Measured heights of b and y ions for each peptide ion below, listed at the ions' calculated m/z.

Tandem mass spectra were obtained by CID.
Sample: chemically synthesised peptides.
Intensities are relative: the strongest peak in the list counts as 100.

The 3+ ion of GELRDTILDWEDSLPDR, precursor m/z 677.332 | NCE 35
194.103	1	y3++
286.145	1	b5++
290.146	2	y2
294.161	1	y5++
300.155	1	b3
351.674	1	y6++
387.199	100	y3
393.211	2	b7++
416.196	3	y7++
449.753	3	b8++
456.257	2	b4
500.283	25	y4
507.267	11	b9++
509.235	16	y8++
566.749	4	y9++
571.283	2	b5
587.315	31	y5
600.306	23	b10++
623.291	11	y10++
664.828	30	b11++
672.331	1	b6
702.342	57	y6
722.341	25	b12++
730.357	1	y12++
765.857	37	b13++
785.415	15	b7
787.870	2	y13++
822.399	96	b14++
831.384	25	y7
865.921	2	y14++
870.926	2	b15++
898.499	15	b8
922.463	1	y15++
928.439	4	b16++
1013.526	17	b9
1017.464	6	y8
1132.491	6	y9
1199.605	5	b10
1245.575	1	y10
1328.648	1	b11
1443.675	1	b12
1530.707	1	b13

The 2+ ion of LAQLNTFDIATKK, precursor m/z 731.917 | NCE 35
275.208	4	y2
313.187	32	b3
338.205	2	y6++
376.255	12	y3
426.271	10	b4
447.293	21	y4
462.263	1	y8++
519.285	3	y9++
540.314	11	b5
560.377	60	y5
575.827	9	y10++
639.856	63	y11++
641.362	9	b6
675.375	71	y12++
675.404	71	y6
788.430	4	b7
822.472	36	y7
903.457	25	b8
923.520	50	y8
1016.541	7	b9
1037.563	100	y9
1087.578	5	b10
1150.647	63	y10
1188.626	3	b11
1278.705	7	y11
1316.721	3	b12
1349.742	1	y12

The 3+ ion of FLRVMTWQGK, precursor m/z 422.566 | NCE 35
147.113	3	y1
204.134	8	y2
209.134	2	b3++
258.668	4	b4++
259.640	7	y4++
261.160	18	b2
310.164	94	y5++
324.189	38	b5++
332.193	17	y3
374.712	25	b6++
375.684	21	y6++
467.752	6	b7++
503.269	100	y8++
516.329	10	b4
518.272	64	y4
531.781	5	b8++
559.811	58	y9++
560.292	48	b9++
619.320	77	y5
647.370	21	b5
748.417	9	b6
750.360	5	y6
849.429	1	y7
934.497	1	b7

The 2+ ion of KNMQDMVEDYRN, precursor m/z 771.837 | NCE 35
243.145	2	b2
289.162	3	y2
374.186	4	b3
398.185	1	y6++
424.194	1	b7++
452.225	93	y3
463.705	1	y7++
502.244	3	b4
521.219	1	y8++
546.228	1	b9++
567.252	15	y4
585.248	2	y9++
617.271	20	b5
696.295	24	y5
705.811	27	b11++
707.790	7	y11++
748.312	8	b6
795.363	13	y6
847.380	9	b7
926.404	31	y7
976.423	10	b8
1041.431	21	y8
1091.450	100	b9
1169.489	11	y9
1254.513	4	b10
1300.530	18	y10
1414.573	19	y11

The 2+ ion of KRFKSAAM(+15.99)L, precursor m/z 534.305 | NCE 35
279.137	13	y2
280.687	1	b4++
285.203	6	b2
324.203	1	b5++
350.174	6	y3
359.722	1	b6++
395.240	22	b7++
421.212	2	y4
432.272	2	b3
468.758	100	b8++
470.258	16	y8++
508.244	8	y5
560.367	22	b4
636.339	2	y6
647.399	3	b5
718.436	17	b6
783.407	8	y7
789.473	29	b7
939.508	2	y8

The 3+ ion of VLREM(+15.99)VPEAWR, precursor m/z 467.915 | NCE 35
175.119	1	y1
181.103	1	y2++
185.134	2	b3++
213.160	1	b2
216.621	1	y3++
249.655	1	b4++
281.143	1	y4++
323.173	7	b5++
329.669	100	y5++
361.198	2	y2
369.261	2	b3
372.707	35	b6++
379.203	2	y6++
421.234	5	b7++
432.235	10	y3
452.721	1	y7++
485.755	4	b8++
498.303	2	b4
517.242	1	y8++
521.273	2	b9++
561.278	7	y4
595.293	12	y9++
645.339	12	b5
651.835	5	y10++
658.331	67	y5
744.407	40	b6
757.399	1	y6
970.503	1	b8
1041.540	1	b9

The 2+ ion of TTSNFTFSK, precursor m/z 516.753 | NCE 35
147.113	1	y1
203.103	25	b2
234.145	7	y2
290.135	1	b3
315.168	1	y5++
372.190	2	y6++
381.213	9	y3
404.178	8	b4
415.706	4	y7++
466.230	16	y8++
482.261	20	y4
551.246	4	b5
629.329	22	y5
652.294	2	b6
743.372	17	y6
799.362	2	b7
830.404	100	y7
886.394	3	b8
931.452	2	y8

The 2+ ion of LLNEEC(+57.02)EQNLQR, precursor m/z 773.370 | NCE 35
227.175	3	b2
303.178	39	y2
341.218	9	b3
416.262	34	y3
470.261	13	b4
474.222	1	y7++
530.305	68	y4
538.743	3	y8++
599.304	22	b5
603.264	2	y9++
658.363	52	y5
660.286	84	y10++
716.828	17	y11++
759.334	9	b6
787.406	41	y6
888.377	14	b7
947.436	100	y7
1016.435	23	b8
1076.479	66	y8
1130.478	15	b9
1205.521	29	y9
1243.562	29	b10
1319.564	25	y10
1371.621	21	b11
1432.649	1	y11

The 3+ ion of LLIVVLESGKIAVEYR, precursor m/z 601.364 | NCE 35
175.119	1	y1
227.175	9	b2
234.116	1	y3++
283.650	1	y4++
319.169	1	y5++
338.182	3	y2
340.259	4	b3
375.711	1	y6++
439.328	4	b4
439.758	4	y7++
467.225	7	y3
468.269	5	y8++
511.785	3	y9++
526.839	6	b10++
538.396	5	b5
566.293	17	y4
576.306	6	y10++
583.381	12	b11++
618.900	13	b12++
632.848	6	y11++
637.330	9	y5
651.480	4	b6
668.434	5	b13++
682.383	20	y12++
731.917	38	y13++
732.955	9	b14++
750.414	3	y6
780.523	3	b7
788.459	100	y14++
814.487	1	b15++
845.001	4	y15++
867.555	1	b8
878.509	1	y7
924.576	1	b9
935.531	1	y8
1022.563	1	y9
1052.671	5	b10
1151.605	1	y10
1165.755	2	b11
1236.793	1	b12
1264.690	1	y11
1335.861	1	b13
1462.826	1	y13

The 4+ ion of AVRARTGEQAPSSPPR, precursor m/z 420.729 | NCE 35
171.113	1	b2
175.119	1	y1
185.116	2	y3++
185.456	2	b5+++
219.138	1	b6+++
228.632	1	y4++
238.145	1	b7+++
272.148	4	y5++
272.172	4	y2
277.680	1	b5++
281.159	1	b8+++
320.674	12	y6++
323.846	7	b9+++
327.214	1	b3
347.525	8	b10+++
356.193	1	y7++
356.714	1	b7++
369.224	20	y3
379.876	2	b11+++
408.886	4	b12+++
421.236	2	b8++
437.897	1	b13+++
451.901	1	y13+++
456.257	3	y4
470.248	1	b14+++
484.743	1	y9++
485.265	44	b9++
503.934	2	y14+++
513.254	1	y10++
520.783	100	b10++
536.957	1	y15+++
543.289	2	y5
554.352	4	b5
563.778	1	y11++
569.310	1	b11++
612.826	3	b12++
640.341	2	y6
656.342	2	b13++
677.347	1	y13++
711.378	1	y7
712.421	1	b7
841.464	1	b8
969.522	1	b9